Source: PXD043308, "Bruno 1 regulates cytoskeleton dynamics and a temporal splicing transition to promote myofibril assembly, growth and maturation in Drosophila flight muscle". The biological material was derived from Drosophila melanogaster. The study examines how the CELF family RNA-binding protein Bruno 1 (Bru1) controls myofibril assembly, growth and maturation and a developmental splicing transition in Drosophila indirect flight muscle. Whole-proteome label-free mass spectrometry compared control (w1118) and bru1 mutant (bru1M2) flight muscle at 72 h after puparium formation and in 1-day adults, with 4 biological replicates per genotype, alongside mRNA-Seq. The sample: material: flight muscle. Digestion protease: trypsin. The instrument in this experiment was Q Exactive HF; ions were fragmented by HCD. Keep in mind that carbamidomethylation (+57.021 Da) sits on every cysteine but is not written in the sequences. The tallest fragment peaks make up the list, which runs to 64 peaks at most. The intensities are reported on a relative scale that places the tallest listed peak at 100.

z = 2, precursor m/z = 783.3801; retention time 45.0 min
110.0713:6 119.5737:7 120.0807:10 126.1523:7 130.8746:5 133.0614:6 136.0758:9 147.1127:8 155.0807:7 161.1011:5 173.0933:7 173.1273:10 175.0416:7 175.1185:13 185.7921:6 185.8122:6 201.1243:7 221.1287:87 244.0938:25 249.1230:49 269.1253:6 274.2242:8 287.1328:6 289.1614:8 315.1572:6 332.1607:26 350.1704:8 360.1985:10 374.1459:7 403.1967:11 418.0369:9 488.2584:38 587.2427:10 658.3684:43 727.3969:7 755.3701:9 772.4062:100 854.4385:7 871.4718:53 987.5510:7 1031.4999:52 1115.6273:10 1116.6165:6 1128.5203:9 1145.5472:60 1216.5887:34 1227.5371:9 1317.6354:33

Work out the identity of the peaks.
y1 +R 175.1185
y2 +N 289.1614
y3 +A 360.1985
y4 +Q 488.2584
y6 +GI 658.3684
y7 +N 772.4062
y8 +V 871.4718
y9 +C 1031.4999
y10 +N 1145.5472
y11 +A 1216.5887
y12 +T 1317.6354
b2 +TF 249.1230
b3 +T 350.1704
y8-NH3 854.4385
y10-NH3 1128.5203
b3-H2O 332.1607
b4-H2O 403.1967
a2 221.1287
int(TA-H2O) 155.0807
int(TA) 173.0933
int(TAN-H2O) 269.1253
int(TAN) 287.1328
int(NCV) 374.1459
imm(F) 120.0807

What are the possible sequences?
TFTANCVNGIQANR
Probability: 99%

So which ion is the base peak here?
The peak at m/z 772.4062 is y7: the last 7 residues (NGIQANR), charge 1+.

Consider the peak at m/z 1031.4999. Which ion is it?
The peak at m/z 1031.4999 is the ion y9, which here means the last 9 residues (CVNGIQANR), charge 1+.